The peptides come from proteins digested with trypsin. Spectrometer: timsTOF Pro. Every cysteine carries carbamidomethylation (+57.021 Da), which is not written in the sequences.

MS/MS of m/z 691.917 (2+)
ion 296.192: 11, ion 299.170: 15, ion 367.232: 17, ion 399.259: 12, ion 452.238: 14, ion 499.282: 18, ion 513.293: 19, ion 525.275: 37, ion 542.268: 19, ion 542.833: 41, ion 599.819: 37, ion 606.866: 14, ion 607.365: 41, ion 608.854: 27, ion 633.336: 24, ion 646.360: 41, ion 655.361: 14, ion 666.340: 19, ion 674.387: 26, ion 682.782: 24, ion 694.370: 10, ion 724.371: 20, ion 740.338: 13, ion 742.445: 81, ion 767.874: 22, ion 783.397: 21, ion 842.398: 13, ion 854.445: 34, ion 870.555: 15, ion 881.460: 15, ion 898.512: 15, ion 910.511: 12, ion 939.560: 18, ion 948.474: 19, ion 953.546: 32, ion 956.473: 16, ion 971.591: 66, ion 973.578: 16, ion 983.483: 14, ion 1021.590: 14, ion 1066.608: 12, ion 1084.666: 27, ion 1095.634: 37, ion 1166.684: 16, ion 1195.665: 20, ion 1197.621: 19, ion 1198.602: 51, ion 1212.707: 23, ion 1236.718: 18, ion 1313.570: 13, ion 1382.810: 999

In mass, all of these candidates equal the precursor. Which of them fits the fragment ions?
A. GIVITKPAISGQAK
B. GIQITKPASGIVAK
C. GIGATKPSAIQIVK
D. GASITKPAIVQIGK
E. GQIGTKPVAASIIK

The answer is B.

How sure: almost certain, 99%
Fragment assignments: y(8) (742.445) | y(10) (971.591) | y(11)(2+) (542.833) | b(10) (953.546) | y(11) (1084.666) | y(12) (1212.707) | b(5) (513.293) | b(13) (1236.718) | b(3) (299.170) | y(9) (870.555) | y(12)(2+) (606.866) | b(11) (1066.608)